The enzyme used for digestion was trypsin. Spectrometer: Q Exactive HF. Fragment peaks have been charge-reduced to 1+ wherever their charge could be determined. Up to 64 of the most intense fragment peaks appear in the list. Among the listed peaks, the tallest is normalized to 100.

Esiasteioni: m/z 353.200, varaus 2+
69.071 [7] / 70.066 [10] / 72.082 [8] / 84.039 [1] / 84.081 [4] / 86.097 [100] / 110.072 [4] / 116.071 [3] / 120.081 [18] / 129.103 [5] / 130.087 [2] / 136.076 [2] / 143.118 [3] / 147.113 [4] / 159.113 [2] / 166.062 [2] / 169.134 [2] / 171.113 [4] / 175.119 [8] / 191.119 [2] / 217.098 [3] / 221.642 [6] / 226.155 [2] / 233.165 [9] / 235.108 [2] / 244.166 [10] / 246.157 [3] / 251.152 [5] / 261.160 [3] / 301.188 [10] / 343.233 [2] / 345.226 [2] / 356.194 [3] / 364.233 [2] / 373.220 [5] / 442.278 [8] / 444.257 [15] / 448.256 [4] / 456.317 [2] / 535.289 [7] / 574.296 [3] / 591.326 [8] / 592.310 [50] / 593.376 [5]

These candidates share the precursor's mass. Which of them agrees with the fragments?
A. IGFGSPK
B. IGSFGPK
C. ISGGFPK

B
For the b and y ions, the match counts are 5 for A, 7 for B and 4 for C.

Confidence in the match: 99%
Ions assigned:
70.066: immonium P
84.081: immonium K-NH3
86.097: immonium L/I
120.081: immonium F
129.103: y1-H2O
130.087: y1-NH3
143.118: a2
147.113: y1
171.113: b2
217.098: SF-H2O internal
226.155: y2-H2O
235.108: SF internal
244.166: y2
301.188: y3
448.256: y4
535.289: y5
574.296: y6-H2O
592.310: y6